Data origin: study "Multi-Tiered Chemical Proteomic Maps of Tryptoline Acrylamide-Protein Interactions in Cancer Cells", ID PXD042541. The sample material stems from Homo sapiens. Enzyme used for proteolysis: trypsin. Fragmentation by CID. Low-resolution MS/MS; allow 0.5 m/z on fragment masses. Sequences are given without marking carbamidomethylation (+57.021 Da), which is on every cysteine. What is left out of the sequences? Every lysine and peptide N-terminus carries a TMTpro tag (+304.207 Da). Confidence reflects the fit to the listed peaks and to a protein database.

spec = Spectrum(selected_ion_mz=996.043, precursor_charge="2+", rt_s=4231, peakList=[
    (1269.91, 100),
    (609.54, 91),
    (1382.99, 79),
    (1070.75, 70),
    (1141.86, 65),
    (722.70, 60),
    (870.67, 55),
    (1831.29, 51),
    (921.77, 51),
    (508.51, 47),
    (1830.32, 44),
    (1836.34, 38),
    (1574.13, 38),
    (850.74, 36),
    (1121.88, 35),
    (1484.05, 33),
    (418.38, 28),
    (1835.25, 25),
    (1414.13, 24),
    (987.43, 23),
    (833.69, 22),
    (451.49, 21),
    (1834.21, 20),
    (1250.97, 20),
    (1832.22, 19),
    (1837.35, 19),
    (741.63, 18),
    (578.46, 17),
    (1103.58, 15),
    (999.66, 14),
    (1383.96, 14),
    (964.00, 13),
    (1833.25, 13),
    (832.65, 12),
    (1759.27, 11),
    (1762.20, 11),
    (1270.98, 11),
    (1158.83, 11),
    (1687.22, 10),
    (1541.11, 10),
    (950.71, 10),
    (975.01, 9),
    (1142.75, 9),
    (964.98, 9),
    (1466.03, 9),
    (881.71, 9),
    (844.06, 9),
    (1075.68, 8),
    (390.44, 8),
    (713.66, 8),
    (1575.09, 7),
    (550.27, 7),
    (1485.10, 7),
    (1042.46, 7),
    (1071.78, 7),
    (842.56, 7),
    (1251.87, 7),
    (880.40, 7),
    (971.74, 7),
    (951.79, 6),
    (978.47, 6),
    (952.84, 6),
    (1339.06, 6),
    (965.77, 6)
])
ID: LCYEEAAQITGK [99%]
Modified residues: only the fixed ones
Chemical formula: C75[13C]14H145N17[15N]4O27S
Theoretical neutral mass: 1990.0691 Da
Taxon: Homo sapiens
Neutral mass: 1990.071 Da
Peak assignments: y1 (451.49) | y2 (508.51) | y3 (609.54) | y4 (722.70) | y5 (850.74) | y6 (921.77) | y8 (1121.88) | y9 (1250.97) | y10 (1414.13) | y11 (1574.13) | b1 (418.38) | b2 (578.46) | b3 (741.63) | b4 (870.67) | b5 (999.66) | b6 (1070.75) | b7 (1141.86) | b8 (1269.91) | b9 (1382.99) | b10 (1484.05) | b11 (1541.11) | y5-H2O (832.65) | y5-NH3 (833.69) | b10-H2O (1466.03) | a1 (390.44) | a3 (713.66) | a4 (842.56) | a5 (971.74) | prec-H2O 2+ (987.43) | b6 isotope (1071.78) | b7 isotope (1142.75) | b8 isotope (1270.98) | b9 isotope (1383.96) | b10 isotope (1485.10) | y11 isotope (1575.09)